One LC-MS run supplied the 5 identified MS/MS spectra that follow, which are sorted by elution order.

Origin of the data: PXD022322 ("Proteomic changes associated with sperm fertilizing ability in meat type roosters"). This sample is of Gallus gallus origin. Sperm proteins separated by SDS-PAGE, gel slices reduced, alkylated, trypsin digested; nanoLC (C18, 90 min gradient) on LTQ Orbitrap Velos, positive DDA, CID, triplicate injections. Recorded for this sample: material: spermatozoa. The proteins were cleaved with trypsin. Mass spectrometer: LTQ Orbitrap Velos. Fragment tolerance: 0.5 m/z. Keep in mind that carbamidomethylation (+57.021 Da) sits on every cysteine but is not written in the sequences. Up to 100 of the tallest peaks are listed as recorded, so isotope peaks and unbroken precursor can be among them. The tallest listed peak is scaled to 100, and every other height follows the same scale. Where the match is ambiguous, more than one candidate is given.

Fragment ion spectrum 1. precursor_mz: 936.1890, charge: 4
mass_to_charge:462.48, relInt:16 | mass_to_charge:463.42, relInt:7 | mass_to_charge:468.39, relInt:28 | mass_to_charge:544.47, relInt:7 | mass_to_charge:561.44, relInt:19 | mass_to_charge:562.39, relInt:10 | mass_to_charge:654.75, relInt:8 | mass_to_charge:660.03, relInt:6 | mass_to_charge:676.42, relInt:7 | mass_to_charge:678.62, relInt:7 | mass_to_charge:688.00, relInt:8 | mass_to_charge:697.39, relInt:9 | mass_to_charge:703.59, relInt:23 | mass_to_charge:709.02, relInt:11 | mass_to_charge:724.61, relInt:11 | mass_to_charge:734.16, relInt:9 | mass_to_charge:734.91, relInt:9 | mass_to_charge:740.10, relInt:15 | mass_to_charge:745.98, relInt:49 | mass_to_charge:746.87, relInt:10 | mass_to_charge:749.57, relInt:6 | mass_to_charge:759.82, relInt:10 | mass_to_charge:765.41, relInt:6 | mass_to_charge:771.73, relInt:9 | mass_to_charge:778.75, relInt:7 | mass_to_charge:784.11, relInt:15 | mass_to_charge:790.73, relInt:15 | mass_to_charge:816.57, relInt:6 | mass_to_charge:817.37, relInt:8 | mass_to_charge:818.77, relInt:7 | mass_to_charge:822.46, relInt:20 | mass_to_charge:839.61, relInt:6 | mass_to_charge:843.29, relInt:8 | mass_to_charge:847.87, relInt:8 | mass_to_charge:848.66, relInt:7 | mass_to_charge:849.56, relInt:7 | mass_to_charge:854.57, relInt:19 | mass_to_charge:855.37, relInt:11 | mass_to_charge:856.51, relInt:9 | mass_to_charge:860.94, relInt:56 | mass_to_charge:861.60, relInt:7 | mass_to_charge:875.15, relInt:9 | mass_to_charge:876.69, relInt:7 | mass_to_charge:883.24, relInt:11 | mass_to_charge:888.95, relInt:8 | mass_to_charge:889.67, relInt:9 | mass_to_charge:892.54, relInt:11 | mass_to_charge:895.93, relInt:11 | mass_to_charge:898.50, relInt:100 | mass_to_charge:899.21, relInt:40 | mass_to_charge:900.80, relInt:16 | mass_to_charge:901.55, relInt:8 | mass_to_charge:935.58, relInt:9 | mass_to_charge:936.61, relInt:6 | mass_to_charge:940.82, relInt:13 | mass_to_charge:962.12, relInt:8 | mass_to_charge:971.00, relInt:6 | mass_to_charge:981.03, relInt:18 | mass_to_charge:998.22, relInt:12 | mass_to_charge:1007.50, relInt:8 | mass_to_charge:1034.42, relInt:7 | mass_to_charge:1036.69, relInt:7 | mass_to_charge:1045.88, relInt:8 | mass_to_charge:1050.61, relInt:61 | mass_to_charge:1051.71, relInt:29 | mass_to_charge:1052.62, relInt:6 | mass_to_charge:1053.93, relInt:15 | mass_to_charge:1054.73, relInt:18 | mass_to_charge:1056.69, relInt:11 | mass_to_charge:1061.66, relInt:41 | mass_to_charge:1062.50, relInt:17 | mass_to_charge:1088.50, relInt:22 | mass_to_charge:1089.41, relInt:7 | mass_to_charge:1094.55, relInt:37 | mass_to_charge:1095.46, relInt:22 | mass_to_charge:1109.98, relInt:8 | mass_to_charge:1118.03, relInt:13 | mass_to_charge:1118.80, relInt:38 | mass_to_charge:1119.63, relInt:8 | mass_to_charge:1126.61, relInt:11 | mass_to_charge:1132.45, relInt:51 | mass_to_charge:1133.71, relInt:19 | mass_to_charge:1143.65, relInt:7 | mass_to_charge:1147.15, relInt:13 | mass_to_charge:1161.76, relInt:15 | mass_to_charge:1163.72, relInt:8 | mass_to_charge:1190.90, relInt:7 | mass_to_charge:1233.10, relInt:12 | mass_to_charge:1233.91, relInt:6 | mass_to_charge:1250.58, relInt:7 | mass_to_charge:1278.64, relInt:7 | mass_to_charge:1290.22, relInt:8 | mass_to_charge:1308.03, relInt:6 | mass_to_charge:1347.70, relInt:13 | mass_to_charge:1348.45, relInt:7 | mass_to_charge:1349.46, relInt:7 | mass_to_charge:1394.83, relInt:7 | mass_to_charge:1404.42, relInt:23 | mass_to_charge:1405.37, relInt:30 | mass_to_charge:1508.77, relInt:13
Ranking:
- HGGYKPTDEHKTDLNADNLQGGDDLDPNYVLSSR - 99%
Calculated monoisotopic mass: 3740.7303 Da; Bond coverage: 17 of 33; From protein: Creatine kinase B-type (CKB, P05122); Position in protein: 97-130
Fragment matches: 462.48: y4 | 468.39: y8 2+ | 544.47: y5-NH3 | 561.44: y5 | 676.42: b12 2+ | 724.61: y6 | 734.16: b13 2+ | 745.98: b20 3+ | 784.11: b22 3+ | 790.73: b14 2+ | 822.46: b23 3+ | 875.15: y16 2+ | 883.24: b16 2+ | 898.50: b25 3+ | 940.82: b17 2+ | 1050.61: y9 | 1051.71: y9 M+1 | 1053.93: b19 2+ | 1094.55: b30 3+ or a10 | 1118.03: b20 2+ | 1163.72: y10 | 1250.58: b11 | 1278.64: y11 | 1290.22: b24 2+ | 1404.42: b26 2+

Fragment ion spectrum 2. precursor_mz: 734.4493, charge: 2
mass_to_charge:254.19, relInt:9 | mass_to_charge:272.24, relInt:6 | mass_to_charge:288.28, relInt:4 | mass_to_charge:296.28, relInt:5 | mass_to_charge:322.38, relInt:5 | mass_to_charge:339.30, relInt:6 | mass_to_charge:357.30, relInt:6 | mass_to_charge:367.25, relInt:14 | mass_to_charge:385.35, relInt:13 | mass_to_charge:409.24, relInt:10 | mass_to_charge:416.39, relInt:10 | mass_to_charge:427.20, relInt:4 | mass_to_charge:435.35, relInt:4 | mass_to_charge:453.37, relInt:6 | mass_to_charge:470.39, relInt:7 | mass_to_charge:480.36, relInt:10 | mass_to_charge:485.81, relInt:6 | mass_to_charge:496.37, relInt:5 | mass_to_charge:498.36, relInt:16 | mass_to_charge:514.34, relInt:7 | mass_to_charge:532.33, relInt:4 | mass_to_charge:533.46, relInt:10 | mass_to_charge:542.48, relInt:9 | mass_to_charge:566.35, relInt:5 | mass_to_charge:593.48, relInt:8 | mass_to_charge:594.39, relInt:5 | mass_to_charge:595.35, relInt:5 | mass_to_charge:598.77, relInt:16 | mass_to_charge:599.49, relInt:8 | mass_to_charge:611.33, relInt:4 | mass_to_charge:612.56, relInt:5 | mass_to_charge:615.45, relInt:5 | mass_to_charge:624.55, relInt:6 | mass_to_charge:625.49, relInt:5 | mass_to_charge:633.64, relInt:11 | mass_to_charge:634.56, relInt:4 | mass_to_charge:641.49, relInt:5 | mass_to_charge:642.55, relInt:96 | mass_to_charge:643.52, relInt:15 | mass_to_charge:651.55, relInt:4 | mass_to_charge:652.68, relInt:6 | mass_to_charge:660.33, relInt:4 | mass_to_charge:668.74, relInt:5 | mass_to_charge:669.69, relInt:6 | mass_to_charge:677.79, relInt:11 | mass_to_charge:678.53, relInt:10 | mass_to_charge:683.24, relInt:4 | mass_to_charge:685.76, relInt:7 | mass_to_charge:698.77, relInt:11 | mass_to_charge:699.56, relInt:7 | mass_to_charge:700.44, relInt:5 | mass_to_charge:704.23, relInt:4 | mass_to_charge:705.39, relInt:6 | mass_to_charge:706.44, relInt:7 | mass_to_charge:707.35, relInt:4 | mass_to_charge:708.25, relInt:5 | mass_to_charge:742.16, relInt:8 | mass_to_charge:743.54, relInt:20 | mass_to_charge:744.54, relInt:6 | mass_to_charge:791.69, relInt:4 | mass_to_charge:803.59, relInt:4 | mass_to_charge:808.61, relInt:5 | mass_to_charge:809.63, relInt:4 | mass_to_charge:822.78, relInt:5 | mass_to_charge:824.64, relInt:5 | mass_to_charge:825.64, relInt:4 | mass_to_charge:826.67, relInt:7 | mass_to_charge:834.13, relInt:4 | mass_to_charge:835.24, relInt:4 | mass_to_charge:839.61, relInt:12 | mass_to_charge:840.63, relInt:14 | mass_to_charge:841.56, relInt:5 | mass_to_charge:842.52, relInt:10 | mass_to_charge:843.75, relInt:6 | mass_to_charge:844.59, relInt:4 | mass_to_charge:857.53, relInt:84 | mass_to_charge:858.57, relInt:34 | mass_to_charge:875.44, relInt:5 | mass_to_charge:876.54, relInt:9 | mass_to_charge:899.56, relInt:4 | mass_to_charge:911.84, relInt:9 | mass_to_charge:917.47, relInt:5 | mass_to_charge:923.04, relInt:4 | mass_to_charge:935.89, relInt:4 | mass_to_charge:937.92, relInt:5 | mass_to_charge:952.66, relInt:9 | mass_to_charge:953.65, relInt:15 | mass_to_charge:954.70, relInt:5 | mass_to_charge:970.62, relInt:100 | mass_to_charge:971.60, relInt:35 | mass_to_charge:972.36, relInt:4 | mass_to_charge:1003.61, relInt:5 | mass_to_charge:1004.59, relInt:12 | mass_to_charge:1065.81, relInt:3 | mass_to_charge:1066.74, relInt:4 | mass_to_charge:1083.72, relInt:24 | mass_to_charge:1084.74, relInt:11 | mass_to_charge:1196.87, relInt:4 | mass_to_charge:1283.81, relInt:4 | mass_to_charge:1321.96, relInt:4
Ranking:
- IASLILNTPELRK - 99%
Calculated monoisotopic mass: 1466.8821 Da; Bond coverage: 9 of 12; From protein: Aspartate aminotransferase, mitochondrial (GOT2, P00508); Position in protein: 319-331
Fragment matches: 254.19: b3-H2O | 272.24: b3 | 357.30: a4 | 367.25: b4-H2O | 385.35: b4 | 416.39: y3 | 470.39: a5 | 480.36: b5-H2O | 498.36: b5 | 533.46: y9-H2O 2+ | 542.48: y9 2+ | 593.48: b6-H2O | 624.55: y5-H2O | 633.64: y11-H2O 2+ | 642.55: y5 | 643.52: y5 M+1 | 743.54: y6 | 744.54: y6 M+1 | 808.61: b8-H2O | 826.67: b8 | 839.61: y7-H2O | 857.53: y7 | 858.57: y7 M+1 | 952.66: y8-H2O | 953.65: y8-NH3 | 954.70: y8-NH3 M+1 | 970.62: y8 | 971.60: y8 M+1 | 1065.81: y9-H2O | 1066.74: y9-NH3 | 1083.72: y9 | 1084.74: y9 M+1 | 1196.87: y10 | 1283.81: y11 | 1321.96: b12

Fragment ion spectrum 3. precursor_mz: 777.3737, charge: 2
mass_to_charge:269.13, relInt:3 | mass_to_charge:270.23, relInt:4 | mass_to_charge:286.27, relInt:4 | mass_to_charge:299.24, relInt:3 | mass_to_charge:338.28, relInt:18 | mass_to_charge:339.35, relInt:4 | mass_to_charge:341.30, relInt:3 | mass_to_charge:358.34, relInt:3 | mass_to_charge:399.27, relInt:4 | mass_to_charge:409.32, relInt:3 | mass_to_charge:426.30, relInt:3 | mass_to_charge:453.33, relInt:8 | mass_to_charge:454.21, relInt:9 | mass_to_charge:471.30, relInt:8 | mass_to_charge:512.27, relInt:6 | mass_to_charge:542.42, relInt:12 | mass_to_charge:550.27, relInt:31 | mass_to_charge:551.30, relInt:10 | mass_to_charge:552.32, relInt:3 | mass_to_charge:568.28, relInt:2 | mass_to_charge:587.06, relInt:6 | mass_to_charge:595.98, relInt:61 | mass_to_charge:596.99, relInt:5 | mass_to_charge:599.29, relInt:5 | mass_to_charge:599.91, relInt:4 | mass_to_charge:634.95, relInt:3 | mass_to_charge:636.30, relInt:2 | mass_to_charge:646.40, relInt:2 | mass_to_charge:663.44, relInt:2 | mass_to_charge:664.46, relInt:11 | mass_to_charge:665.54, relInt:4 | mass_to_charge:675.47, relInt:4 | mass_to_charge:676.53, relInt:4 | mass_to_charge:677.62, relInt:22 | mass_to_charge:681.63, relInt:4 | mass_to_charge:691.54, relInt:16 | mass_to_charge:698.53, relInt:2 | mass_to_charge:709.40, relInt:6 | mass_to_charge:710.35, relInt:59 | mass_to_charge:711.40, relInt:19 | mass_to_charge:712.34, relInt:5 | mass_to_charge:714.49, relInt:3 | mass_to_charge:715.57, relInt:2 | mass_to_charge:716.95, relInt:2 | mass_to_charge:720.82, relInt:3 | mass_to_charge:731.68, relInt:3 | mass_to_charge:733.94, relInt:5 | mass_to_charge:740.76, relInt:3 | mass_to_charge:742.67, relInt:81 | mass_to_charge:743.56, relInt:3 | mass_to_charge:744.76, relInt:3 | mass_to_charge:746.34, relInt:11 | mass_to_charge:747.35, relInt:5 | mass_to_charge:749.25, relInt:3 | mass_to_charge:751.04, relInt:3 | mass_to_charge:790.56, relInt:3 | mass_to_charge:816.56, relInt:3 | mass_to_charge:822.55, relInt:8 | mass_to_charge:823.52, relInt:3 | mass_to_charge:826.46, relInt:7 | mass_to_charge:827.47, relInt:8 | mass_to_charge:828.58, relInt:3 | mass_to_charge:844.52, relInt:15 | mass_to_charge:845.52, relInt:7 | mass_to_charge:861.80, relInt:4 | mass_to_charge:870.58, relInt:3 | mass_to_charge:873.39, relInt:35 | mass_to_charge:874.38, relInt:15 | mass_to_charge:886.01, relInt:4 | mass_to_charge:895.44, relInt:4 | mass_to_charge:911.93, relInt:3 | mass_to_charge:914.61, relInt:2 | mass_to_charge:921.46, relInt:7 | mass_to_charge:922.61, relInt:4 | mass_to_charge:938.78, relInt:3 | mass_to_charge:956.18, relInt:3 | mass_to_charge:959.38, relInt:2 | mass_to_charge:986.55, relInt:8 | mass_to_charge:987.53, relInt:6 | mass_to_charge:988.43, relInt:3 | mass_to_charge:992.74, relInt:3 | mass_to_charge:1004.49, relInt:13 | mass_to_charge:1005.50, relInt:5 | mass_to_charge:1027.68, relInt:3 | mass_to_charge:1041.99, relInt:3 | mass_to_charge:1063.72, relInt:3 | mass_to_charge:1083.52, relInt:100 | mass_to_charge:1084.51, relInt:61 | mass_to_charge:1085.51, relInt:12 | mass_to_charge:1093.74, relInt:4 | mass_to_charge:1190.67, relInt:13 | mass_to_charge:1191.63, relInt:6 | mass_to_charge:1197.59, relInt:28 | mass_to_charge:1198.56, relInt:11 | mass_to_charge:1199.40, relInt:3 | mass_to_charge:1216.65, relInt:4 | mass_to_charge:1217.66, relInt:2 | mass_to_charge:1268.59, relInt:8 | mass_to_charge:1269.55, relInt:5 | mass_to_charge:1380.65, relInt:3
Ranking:
- TALANPLYCPDYR - 99%
Calculated monoisotopic mass: 1552.7344 Da; Bond coverage: 9 of 12
Fragment matches: 286.27: b3 | 338.28: y2 | 453.33: b5-H2O or y3 | 454.21: b5-NH3 | 471.30: b5 | 542.42: y8 2+ | 550.27: y4 | 568.28: b6 | 663.44: b7-H2O | 664.46: b7-NH3 | 665.54: b7-NH3 M+1 | 691.54: y11 2+ | 710.35: y5 | 711.40: y5 M+1 | 816.56: a8 | 826.46: b8-H2O | 827.47: b8-NH3 | 828.58: b8-NH3 M+1 | 844.52: b8 | 845.52: b8 M+1 | 873.39: y6 | 874.38: y6 M+1 | 986.55: y7 or b9-H2O | 1004.49: b9 | 1005.50: b9 M+1 | 1083.52: y8 | 1084.51: y8 M+1 | 1197.59: y9 | 1216.65: b11 | 1217.66: b11 M+1 | 1268.59: y10 | 1269.55: y10 M+1

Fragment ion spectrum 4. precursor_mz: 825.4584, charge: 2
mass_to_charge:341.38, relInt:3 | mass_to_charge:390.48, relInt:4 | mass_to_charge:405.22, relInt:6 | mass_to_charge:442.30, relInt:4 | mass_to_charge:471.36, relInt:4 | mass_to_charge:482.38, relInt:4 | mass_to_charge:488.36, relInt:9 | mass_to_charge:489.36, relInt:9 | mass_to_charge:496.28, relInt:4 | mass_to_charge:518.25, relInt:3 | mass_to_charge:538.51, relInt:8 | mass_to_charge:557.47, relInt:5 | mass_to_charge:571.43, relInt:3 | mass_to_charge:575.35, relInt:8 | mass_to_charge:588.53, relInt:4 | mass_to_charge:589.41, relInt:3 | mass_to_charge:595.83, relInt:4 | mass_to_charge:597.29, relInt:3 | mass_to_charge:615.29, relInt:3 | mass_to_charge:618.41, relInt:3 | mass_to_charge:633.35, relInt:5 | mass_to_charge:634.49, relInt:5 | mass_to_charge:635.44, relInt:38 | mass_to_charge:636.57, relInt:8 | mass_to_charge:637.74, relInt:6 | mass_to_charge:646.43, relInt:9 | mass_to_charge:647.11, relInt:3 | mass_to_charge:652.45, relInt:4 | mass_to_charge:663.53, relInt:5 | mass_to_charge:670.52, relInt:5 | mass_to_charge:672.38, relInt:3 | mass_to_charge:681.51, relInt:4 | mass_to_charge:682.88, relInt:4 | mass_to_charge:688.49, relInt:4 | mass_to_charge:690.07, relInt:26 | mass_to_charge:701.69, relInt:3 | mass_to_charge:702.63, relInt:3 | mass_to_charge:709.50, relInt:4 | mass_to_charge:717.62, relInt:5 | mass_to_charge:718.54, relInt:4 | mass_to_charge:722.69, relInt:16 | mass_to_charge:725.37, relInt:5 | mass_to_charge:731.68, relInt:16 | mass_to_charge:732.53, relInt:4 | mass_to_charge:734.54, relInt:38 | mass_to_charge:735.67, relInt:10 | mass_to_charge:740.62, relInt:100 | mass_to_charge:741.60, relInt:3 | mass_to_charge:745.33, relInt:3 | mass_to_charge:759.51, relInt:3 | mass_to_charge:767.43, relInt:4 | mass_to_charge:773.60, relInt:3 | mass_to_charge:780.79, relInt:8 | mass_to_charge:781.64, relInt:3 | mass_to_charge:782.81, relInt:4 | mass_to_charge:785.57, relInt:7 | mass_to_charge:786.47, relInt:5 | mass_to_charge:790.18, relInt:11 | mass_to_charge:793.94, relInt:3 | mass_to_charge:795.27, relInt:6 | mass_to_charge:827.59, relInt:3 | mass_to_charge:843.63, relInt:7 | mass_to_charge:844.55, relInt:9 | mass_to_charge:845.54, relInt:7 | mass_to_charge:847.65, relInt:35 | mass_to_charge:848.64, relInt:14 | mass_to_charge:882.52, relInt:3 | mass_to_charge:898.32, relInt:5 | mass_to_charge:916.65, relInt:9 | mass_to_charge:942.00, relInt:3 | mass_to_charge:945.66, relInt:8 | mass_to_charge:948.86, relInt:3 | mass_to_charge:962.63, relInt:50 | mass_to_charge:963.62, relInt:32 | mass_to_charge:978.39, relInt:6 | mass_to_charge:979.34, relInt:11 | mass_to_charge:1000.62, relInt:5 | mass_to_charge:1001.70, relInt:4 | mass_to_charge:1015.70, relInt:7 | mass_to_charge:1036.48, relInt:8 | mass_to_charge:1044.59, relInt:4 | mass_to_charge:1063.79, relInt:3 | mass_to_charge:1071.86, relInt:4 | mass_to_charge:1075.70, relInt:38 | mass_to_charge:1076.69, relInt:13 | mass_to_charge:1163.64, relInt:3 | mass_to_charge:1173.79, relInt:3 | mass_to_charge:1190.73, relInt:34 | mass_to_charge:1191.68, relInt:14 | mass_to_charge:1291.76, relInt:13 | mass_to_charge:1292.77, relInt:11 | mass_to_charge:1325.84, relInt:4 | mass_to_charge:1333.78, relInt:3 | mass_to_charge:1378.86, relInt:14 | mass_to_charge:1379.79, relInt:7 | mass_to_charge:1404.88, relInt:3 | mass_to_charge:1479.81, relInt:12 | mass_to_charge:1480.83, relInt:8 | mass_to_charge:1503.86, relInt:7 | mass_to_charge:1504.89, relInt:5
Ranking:
- AVTSTDIDIVFNKVK - 99%
Calculated monoisotopic mass: 1648.9036 Da; Bond coverage: 13 of 14; From protein: Tubulin polymerization promoting protein family member 2 (TPPP2, A0A8V0YA00); Position in protein: 43-57
Fragment matches: 442.30: b5-H2O | 471.36: y4-NH3 | 488.36: y4 | 538.51: y9 2+ | 575.35: b6 | 618.41: y5-NH3 | 635.44: y5 | 636.57: y5 M+1 | 646.43: y11 2+ | 688.49: b7 | 690.07: y12 2+ | 731.68: y13-H2O 2+ | 734.54: y6 | 735.67: y6 M+1 | 740.62: y13 2+ | 790.18: y14 2+ | 847.65: y7 | 848.64: y7 M+1 | 916.65: b9 | 945.66: y8-NH3 | 962.63: y8 | 963.62: y8 M+1 | 1015.70: b10 | 1075.70: y9 | 1076.69: y9 M+1 | 1173.79: y10-NH3 | 1190.73: y10 | 1191.68: y10 M+1 | 1291.76: y11 | 1292.77: y11 M+1 | 1378.86: y12 | 1379.79: y12 M+1 | 1404.88: b13 | 1479.81: y13 | 1480.83: y13 M+1 | 1503.86: b14 | 1504.89: b14 M+1

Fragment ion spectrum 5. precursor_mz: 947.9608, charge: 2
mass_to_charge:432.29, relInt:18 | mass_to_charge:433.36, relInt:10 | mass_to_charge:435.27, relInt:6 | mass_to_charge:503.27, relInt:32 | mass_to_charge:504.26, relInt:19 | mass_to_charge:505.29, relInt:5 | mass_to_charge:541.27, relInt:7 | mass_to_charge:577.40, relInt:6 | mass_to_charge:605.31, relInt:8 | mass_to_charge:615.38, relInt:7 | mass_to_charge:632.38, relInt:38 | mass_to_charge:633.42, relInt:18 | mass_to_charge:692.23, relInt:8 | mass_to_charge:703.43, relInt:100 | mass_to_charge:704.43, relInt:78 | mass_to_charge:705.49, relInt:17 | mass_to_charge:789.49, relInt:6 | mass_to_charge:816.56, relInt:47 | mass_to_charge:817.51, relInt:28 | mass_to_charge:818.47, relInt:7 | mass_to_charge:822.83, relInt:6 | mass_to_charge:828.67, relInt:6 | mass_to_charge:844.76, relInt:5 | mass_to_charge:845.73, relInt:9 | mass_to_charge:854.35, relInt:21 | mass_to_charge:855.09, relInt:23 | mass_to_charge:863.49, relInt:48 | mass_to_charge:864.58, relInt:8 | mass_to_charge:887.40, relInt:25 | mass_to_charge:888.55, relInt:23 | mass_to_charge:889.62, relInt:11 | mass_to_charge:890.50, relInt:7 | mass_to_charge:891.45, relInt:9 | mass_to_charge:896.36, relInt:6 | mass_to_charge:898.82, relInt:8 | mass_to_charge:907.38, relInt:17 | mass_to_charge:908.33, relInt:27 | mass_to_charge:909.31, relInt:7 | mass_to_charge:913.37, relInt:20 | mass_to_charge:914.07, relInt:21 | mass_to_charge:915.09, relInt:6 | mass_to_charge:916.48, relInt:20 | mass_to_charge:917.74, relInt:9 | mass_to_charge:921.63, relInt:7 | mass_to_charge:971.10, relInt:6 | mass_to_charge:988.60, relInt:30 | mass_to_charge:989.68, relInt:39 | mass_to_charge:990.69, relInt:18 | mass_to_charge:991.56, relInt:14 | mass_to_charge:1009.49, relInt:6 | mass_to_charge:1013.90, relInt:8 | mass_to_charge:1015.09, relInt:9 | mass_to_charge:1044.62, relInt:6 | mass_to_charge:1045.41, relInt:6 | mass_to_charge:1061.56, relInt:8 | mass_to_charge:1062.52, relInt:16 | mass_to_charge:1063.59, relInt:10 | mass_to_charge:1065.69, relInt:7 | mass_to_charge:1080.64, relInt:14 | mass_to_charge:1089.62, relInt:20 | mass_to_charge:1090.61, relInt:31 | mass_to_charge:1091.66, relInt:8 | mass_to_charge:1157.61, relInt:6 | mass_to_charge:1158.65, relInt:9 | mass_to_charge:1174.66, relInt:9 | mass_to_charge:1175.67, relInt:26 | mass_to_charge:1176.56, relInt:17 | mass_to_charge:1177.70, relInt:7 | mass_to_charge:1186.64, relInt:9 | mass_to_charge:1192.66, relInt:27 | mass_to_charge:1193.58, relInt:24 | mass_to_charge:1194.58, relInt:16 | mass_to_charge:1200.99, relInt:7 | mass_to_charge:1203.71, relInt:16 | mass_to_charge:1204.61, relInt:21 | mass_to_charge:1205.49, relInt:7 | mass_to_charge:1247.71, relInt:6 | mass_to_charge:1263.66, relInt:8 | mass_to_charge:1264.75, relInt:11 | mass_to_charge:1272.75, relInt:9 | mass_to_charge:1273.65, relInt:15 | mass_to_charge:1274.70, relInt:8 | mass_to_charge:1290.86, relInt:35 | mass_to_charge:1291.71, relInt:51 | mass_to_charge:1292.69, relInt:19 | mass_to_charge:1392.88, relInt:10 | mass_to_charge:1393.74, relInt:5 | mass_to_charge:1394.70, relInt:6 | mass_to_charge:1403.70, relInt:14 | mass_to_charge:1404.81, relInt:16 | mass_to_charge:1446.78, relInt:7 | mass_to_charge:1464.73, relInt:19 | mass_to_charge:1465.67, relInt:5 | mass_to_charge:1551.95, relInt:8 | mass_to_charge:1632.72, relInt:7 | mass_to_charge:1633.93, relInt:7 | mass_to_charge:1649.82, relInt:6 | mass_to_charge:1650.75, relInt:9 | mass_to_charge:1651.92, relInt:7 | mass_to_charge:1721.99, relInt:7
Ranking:
- M[Oxidation]REAQSMGKEALADSVR - 90%
Calculated monoisotopic mass: 1893.9037 Da; Bond coverage: 2 of 16; From protein: Serine/threonine-protein kinase ULK3 (ULK3, Q5ZJH6); Position in protein: 446-462
Fragment matches: 615.38: b5-NH3 | 632.38: b5 or y12 2+ | 907.38: b8 | 988.60: y9 | 1158.65: y11-H2O | 1263.66: y12